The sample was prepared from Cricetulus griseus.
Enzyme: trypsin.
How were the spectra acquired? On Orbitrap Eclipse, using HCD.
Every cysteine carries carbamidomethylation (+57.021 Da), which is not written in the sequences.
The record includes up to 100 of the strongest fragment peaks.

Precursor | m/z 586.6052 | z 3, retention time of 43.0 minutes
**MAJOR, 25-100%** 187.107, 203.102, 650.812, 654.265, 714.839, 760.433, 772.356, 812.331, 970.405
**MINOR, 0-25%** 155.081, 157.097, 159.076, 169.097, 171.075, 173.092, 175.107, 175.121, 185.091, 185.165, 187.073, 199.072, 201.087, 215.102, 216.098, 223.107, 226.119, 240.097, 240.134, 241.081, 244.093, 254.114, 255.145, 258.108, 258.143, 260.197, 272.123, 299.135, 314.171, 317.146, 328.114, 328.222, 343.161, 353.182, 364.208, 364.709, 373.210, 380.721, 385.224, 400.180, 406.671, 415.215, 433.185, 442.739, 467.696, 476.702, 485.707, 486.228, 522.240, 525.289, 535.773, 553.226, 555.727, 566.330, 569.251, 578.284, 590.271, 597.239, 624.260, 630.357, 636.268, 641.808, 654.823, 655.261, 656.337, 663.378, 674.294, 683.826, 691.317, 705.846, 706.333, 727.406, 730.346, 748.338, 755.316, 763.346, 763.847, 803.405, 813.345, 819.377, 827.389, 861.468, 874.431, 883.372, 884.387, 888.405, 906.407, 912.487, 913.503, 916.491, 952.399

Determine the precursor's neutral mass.
First m/z − 1.00728, then × 3: 1756.794 Da.

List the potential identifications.
DVDQETGEDLNPNRR 99%

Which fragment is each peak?
y1 = 175.121 | a2 = 187.107 | b2 = 215.102 | int VDQ = 343.161 | y6^2 = 385.224 | y7^2 = 442.739 | y4-NH3 = 525.289 | y9^2 = 535.773 | y11-H2O^2 = 641.808 | y11^2 = 650.812 | y12-H2O^2 = 705.846 | y12-NH3^2 = 706.333 | y12^2 = 714.839 | y13-H2O^2 = 763.346 | y13-NH3^2 = 763.847 | y13^2 = 772.356
Probable second peptide in the scan: EQLFAVSHDK [z=2] - b2 = 258.108 | y4 = 486.228 | y6 = 656.337 | y7 = 803.405 | y8 = 916.491